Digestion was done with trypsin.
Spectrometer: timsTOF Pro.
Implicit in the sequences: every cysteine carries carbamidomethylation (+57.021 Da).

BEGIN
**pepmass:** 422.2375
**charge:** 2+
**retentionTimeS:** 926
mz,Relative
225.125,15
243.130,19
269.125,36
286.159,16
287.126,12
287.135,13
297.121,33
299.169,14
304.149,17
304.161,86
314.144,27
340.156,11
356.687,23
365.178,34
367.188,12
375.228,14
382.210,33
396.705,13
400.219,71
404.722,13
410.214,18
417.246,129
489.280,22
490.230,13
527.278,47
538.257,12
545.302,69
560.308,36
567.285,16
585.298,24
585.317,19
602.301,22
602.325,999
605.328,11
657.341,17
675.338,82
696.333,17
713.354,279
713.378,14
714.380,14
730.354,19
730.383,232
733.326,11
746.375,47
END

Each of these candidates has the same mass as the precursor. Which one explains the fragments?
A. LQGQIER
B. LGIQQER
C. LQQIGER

A
Matched b and y ions: 6 for A, 2 for B and 3 for C.

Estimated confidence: 99%
Annotated peaks: y5 = 602.325, y6-NH3 = 713.354, y6 = 730.383, y3 = 417.246, y2 = 304.161, y3-NH3 = 400.219, y4 = 545.302, int. QGQ = 314.144, y5-NH3 = 585.298, y6-H2O(2+) = 356.687, b2-NH3 = 225.125, b3 = 299.169, y2-NH3 = 287.135